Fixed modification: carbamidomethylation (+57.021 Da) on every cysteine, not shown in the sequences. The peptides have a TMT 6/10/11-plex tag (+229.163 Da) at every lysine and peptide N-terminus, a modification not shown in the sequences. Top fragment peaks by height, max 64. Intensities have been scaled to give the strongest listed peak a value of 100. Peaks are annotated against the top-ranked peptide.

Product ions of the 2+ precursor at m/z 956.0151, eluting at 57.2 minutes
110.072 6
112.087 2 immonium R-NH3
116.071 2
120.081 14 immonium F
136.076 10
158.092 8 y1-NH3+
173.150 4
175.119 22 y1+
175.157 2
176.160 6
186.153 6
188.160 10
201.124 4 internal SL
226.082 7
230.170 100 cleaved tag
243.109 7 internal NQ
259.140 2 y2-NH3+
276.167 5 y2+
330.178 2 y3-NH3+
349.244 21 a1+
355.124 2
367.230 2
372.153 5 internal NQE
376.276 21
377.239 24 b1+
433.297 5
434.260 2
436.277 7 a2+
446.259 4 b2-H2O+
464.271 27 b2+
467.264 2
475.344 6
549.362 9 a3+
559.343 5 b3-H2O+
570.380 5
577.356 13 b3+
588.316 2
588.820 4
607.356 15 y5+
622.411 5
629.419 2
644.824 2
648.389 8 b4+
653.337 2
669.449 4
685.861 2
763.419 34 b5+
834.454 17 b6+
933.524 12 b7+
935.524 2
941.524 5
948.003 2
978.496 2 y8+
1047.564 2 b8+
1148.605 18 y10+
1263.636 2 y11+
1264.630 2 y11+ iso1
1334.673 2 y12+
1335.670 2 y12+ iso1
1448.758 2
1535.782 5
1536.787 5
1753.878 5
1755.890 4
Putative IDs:
1. FSLADAVNQEFLATR	confident
PTMs: only the fixed ones
Calculated monoisotopic mass: 1910.0101 Da
Mass error: +2.9 ppm
Backbone bonds with an ion: 11 of 14
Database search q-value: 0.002
From protein: Desmin (Des, P31001)
Neutral mass: 1910.016 Da
Residues the ladder does not order: Q9-E10, F11-A13

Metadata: The sample originates from Mus musculus. Recorded for this sample: strain: C57BL/6 background; material: tibialis anterior muscle; health: mixed: healthy and Duchenne muscular dystrophy models; time: 80 weeks of age; multiplexed genotypes: wild type, mdx, mdx52 (3 mice each); fraction: IEF fraction 36. Enzymatic digestion was performed using trypsin. MS instrument: Q Exactive | fragmentation: HCD.